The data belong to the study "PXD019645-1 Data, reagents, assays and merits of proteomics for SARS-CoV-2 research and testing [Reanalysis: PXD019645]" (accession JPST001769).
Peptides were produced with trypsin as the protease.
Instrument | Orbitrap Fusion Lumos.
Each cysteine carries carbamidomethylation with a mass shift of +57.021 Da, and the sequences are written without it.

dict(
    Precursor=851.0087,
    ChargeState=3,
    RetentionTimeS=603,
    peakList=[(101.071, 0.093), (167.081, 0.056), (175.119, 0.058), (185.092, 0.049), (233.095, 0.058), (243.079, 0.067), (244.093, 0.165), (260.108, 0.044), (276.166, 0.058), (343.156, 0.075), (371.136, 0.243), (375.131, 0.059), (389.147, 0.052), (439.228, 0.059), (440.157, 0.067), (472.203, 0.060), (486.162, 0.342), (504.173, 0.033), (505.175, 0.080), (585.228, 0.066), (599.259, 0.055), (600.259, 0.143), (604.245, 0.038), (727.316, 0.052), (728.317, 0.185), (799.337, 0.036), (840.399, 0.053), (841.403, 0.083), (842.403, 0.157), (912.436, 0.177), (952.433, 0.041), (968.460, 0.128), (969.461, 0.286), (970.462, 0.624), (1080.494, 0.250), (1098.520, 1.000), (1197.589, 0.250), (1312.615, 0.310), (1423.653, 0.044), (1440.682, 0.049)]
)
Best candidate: WHCTVCEDYDLCINCYNTK, 60%; something else, 40%
Measured neutral mass: 2550.004 Da
Labelled peaks:
* 343.156 = y5^2
* 799.337 = y6
* 912.436 = y7
* 585.228 = b4